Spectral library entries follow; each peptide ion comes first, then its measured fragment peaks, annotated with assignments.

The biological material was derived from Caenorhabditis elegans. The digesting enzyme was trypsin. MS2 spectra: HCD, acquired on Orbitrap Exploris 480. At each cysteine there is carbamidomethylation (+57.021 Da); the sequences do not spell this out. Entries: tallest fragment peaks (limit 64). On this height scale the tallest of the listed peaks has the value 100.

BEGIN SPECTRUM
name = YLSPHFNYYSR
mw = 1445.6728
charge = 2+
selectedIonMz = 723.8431
ProductMz & RA & ion \\
120.080 & 3 & imm(F) \\
129.101 & 5 &  \\
136.075 & 52 & imm(Y) \\
147.111 & 3 &  \\
157.097 & 7 & SP-CO internal \\
157.133 & 3 &  \\
166.060 & 10 &  \\
173.129 & 3 & LS-CO internal \\
175.118 & 10 & y1 \\
185.091 & 4 & SP internal \\
201.123 & 5 & LS internal \\
207.123 & 7 & PH-CO internal \\
235.118 & 26 & PH internal \\
245.124 & 3 & y2-NH3 \\
249.158 & 50 & a2 \\
257.140 & 2 & HF-CO internal \\
262.150 & 4 & y2 \\
276.134 & 3 &  \\
277.153 & 35 & b2 \\
285.133 & 7 & HF internal \\
304.139 & 7 & SPH-H2O internal \\
322.149 & 5 & SPH internal \\
346.175 & 5 & b3-H2O \\
364.184 & 11 & b3 \\
411.161 & 4 &  \\
425.209 & 4 & y3 \\
482.198 & 3 &  \\
484.721 & 3 & y7-H2O(2+) \\
485.216 & 2 & y7-NH3(2+) \\
493.725 & 100 & y7(2+) \\
494.318 & 3 &  \\
498.717 & 8 &  \\
509.301 & 3 &  \\
533.250 & 5 & y8-H2O(2+) \\
542.250 & 89 & y8(2+) \\
566.251 & 3 &  \\
568.245 & 3 &  \\
568.750 & 4 &  \\
576.763 & 13 & y9-H2O(2+) \\
585.768 & 38 & y9(2+) \\
588.275 & 9 & y4 \\
595.281 & 3 &  \\
598.293 & 5 & b5 \\
633.300 & 3 & y10-H2O(2+) \\
642.308 & 6 & y10(2+) \\
642.810 & 6 & y10(2+) isotope \\
696.328 & 3 &  \\
702.315 & 29 & y5 \\
706.316 & 6 &  \\
714.841 & 6 & prec-H2O(2+) \\
715.336 & 9 &  \\
716.340 & 9 &  \\
804.371 & 3 &  \\
832.362 & 3 & y6-NH3 \\
849.383 & 65 & y6 \\
933.460 & 2 &  \\
986.446 & 24 & y7 \\
1061.466 & 3 &  \\
1062.498 & 3 &  \\
1066.479 & 3 &  \\
1083.495 & 51 & y8 \\
1153.498 & 3 & y9-NH3 \\
1170.529 & 38 & y9 \\
1283.595 & 3 &  \\
END SPECTRUM
Probability correct: 0.99

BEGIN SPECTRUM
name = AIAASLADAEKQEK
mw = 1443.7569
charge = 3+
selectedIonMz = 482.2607
ProductMz & RA & ion \\
120.080 & 80 &  \\
120.090 & 5 &  \\
129.102 & 18 & y1-H2O \\
130.086 & 9 & y1-NH3 \\
136.075 & 11 &  \\
143.080 & 12 &  \\
147.112 & 13 & y1 \\
157.133 & 100 & a2 \\
157.149 & 5 &  \\
159.075 & 5 &  \\
167.092 & 6 &  \\
173.128 & 18 &  \\
175.118 & 11 &  \\
185.127 & 32 & b2 \\
195.087 & 4 &  \\
199.179 & 5 &  \\
200.137 & 5 &  \\
201.123 & 13 &  \\
212.102 & 8 & AAS-H2O internal \\
219.148 & 43 &  \\
227.064 & 6 &  \\
230.112 & 16 & AAS internal \\
247.143 & 11 &  \\
256.165 & 6 & b3 \\
267.147 & 20 &  \\
286.186 & 5 &  \\
288.201 & 8 &  \\
306.165 & 13 &  \\
317.158 & 7 &  \\
325.185 & 6 &  \\
334.675 & 20 &  \\
341.192 & 9 &  \\
343.198 & 5 & IAAS internal \\
398.126 & 6 &  \\
404.210 & 5 & y3 \\
408.209 & 19 &  \\
454.276 & 11 &  \\
459.727 & 6 & y8(2+) \\
464.237 & 6 &  \\
473.706 & 8 &  \\
474.271 & 16 &  \\
511.211 & 4 &  \\
516.266 & 8 & y9(2+) \\
523.258 & 6 &  \\
530.301 & 9 &  \\
532.306 & 5 & y4 \\
559.780 & 21 & y10(2+) \\
567.357 & 6 &  \\
581.800 & 5 &  \\
595.304 & 9 & y11(2+) \\
611.327 & 6 &  \\
630.823 & 31 & y12(2+) \\
638.339 & 4 &  \\
645.327 & 7 &  \\
661.346 & 5 & y5 \\
668.345 & 38 &  \\
716.365 & 55 &  \\
732.386 & 12 & y6 \\
806.398 & 5 &  \\
815.419 & 12 &  \\
847.413 & 22 & y7 \\
918.447 & 32 & y8 \\
1031.536 & 6 & y9 \\
1118.558 & 7 & y10 \\
END SPECTRUM
Probability correct: 0.99

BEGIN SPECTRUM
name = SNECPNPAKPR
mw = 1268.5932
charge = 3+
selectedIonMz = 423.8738
ProductMz & RA & ion \\
129.066 & 13 &  \\
129.102 & 10 &  \\
133.042 & 8 & imm(C(cam)) \\
147.076 & 7 &  \\
157.060 & 26 &  \\
167.045 & 7 &  \\
167.081 & 9 &  \\
174.087 & 9 & a2 \\
175.118 & 9 & y1 \\
184.107 & 12 & PN-CO internal \\
185.055 & 22 & b2-NH3 \\
187.143 & 4 &  \\
202.081 & 36 & b2 \\
212.102 & 49 & PN internal \\
216.097 & 4 &  \\
226.081 & 5 &  \\
244.094 & 5 &  \\
262.084 & 4 & EC-CO internal \\
272.070 & 6 & EC-H2O internal \\
272.170 & 30 & y2 \\
278.075 & 4 &  \\
284.680 & 29 & y5(2+) \\
289.181 & 11 &  \\
290.079 & 12 & EC internal \\
303.178 & 9 &  \\
313.113 & 14 & b3-H2O \\
314.094 & 10 & b3-NH3 \\
317.691 & 5 &  \\
331.123 & 25 & b3 \\
331.688 & 25 &  \\
341.703 & 12 & y6(2+) \\
365.108 & 4 &  \\
366.201 & 8 &  \\
372.130 & 5 & CPN internal \\
374.712 & 28 &  \\
380.196 & 4 &  \\
381.715 & 11 & y7-NH3(2+) \\
388.709 & 94 &  \\
390.227 & 75 & y7(2+) \\
400.266 & 12 & y3 \\
401.718 & 6 &  \\
410.232 & 12 &  \\
461.238 & 5 &  \\
461.730 & 13 & y8-NH3(2+) \\
470.242 & 34 & y8(2+) \\
471.303 & 7 & y4 \\
494.251 & 5 &  \\
525.757 & 10 & y9-H2O(2+) \\
528.764 & 4 &  \\
534.763 & 11 & y9(2+) \\
539.756 & 6 &  \\
568.353 & 100 & y5 \\
570.367 & 4 &  \\
574.764 & 4 &  \\
583.776 & 6 &  \\
605.343 & 5 &  \\
663.327 & 9 &  \\
665.364 & 4 & y6-NH3 \\
682.396 & 12 & y6 \\
693.356 & 4 &  \\
734.369 & 9 &  \\
762.419 & 9 & y7-NH3 \\
776.409 & 5 &  \\
779.447 & 53 & y7 \\
END SPECTRUM
Probability correct: 0.99